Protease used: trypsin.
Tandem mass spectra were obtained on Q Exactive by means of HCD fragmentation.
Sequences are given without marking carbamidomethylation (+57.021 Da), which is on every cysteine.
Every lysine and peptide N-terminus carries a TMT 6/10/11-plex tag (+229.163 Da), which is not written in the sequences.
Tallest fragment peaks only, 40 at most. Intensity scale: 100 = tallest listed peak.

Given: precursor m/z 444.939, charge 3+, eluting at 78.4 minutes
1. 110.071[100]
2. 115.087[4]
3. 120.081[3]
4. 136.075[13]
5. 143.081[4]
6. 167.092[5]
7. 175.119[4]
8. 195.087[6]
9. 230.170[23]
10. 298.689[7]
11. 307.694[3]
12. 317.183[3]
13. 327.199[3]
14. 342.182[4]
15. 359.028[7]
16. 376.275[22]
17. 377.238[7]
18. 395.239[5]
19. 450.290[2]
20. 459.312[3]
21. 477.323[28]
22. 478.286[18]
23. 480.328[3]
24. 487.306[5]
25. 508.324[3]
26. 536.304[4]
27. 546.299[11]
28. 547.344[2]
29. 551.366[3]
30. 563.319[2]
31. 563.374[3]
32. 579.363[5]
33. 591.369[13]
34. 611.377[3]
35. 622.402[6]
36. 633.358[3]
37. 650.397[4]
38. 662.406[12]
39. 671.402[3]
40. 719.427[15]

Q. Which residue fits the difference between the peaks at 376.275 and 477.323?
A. The peaks are 101.048 apart, matching threonine (T) with residue mass 101.048.

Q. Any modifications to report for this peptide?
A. The answer is no.

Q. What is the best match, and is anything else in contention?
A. FTLAGHTK [near certain]

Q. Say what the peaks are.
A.
H immonium	110.071
F immonium	120.081
int(GH-CO)	167.092
int(GH)	195.087
intact tag	230.170
y3-H2O^2+	298.689
y3^2+	307.694
y4-H2O^2+	327.199
y1	376.275
b1	377.238
a2	450.290
y2-H2O	459.312
y2	477.323
b2	478.286
a3	563.374
b3	591.369
b4	662.406
y4	671.402
b5	719.427